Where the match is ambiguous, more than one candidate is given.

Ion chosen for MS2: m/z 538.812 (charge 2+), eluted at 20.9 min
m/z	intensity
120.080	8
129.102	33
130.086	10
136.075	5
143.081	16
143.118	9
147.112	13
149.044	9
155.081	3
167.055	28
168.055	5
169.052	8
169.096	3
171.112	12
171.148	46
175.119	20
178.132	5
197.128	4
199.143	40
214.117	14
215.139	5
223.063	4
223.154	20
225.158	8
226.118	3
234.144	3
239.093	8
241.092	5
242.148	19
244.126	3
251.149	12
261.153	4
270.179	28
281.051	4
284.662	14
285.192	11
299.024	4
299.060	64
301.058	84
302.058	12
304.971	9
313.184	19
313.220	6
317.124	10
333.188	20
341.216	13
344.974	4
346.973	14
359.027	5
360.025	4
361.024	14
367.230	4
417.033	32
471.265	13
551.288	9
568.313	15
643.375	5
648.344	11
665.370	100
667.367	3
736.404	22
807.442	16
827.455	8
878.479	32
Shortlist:
* VVAAAPPPGAAR (prob. 99%)
Molecular formula: C48H81N15O13
Matched intensity: 51%
Backbone bonds with an ion: 7 of 11
Species: Mus musculus
Neutral mass: 1075.609 Da
Annotation: y7 (665.370), a2 (171.148), b2 (199.143), y10 (878.479), b3 (270.179), y8 (736.404), y1 (175.119), y7(2+) (333.188), int(VAAA) (313.184), int(VAA) (242.148), int(AA) (143.081), y9 (807.442), y6 (568.313), y6(2+) (284.662), int(AAA) (214.117), b4 (341.216), y5 (471.265), int(VA) (171.112), y7-NH3 (648.344), int(VA-CO) (143.118), y6-NH3 (551.288), a4 (313.220), int(AP) (169.096), int(PG) (155.081), int(PGA) (226.118)

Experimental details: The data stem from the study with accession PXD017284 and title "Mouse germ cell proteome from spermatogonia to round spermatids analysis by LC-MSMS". The sample analysed here came from Mus musculus. Experimental condition: material: male germ cells; fraction: fraction 4. Proteolysis: trypsin. Instrument: Q Exactive HF; fragmentation: HCD.